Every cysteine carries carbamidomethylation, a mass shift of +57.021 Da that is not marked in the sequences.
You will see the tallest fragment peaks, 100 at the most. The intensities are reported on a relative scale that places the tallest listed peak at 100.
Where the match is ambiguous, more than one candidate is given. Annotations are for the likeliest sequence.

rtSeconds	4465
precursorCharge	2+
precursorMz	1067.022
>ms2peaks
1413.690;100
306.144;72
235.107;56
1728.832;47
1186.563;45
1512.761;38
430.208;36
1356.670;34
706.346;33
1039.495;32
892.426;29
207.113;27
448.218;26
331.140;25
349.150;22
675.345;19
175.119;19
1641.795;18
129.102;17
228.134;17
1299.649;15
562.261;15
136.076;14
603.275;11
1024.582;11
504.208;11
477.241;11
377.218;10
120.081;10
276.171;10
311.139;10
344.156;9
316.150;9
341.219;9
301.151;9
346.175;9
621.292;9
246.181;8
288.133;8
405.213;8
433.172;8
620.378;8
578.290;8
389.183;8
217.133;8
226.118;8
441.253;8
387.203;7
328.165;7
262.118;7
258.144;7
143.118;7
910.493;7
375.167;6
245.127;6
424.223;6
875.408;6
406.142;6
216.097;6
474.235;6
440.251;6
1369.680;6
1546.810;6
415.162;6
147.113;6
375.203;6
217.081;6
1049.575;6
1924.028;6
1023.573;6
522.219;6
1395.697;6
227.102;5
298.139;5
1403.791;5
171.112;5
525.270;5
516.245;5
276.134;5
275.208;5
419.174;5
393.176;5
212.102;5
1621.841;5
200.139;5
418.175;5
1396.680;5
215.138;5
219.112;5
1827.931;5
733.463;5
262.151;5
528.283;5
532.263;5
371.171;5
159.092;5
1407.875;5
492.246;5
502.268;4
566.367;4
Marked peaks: 120.081 is immonium F; 143.118 is int(AV-CO); 159.092 is immonium W; 171.112 is int(AV); 175.119 is y1+; 207.113 is a2+; 216.097 is int(TN); 217.081 is int(SE); 219.112 is int(FA); 228.134 is int(GGL); 235.107 is b2+; 245.127 is y2-NH3+; 258.144 is int(AVS); 262.151 is y2+; 288.133 is b3-H2O+; 298.139 is int(VSE-H2O); 306.144 is b3+; 316.150 is int(VSE); 344.156 is int(GATN); 346.175 is y3-NH3+; 375.203 is int(GGLF); 377.218 is a4+; 387.203 is b4-H2O+; 405.213 is b4+; 474.235 is b5-H2O+; 477.241 is y4+; 492.246 is b5+; 578.290 is y5+; 603.275 is b6-H2O+; 621.292 is b6+; 706.346 is y7+; 892.426 is y8+; 1039.495 is y9+; 1186.563 is y10+; 1299.649 is y11+; 1356.670 is y12+; 1413.690 is y13+; 1512.761 is y14+; 1641.795 is y15+; 1728.832 is y16+
Best candidate: SFAVSEVGGLFFWGATNTSR
Probability: 0.99
Matched intensity: 60% | Residues whose order the peaks leave open: S1-F2, G14-A15, N17-T18

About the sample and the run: Species of origin: Homo sapiens. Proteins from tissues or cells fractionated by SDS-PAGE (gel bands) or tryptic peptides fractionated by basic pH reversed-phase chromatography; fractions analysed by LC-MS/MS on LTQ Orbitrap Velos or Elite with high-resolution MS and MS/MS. Conditions of this sample: clinical group: histologically normal; time: adult; material: monocytes; extract: basic reversed-phase peptide fractionation; method: basic reversed-phase fractionation, LTQ Orbitrap Elite; fraction: 06. These are HCD spectra.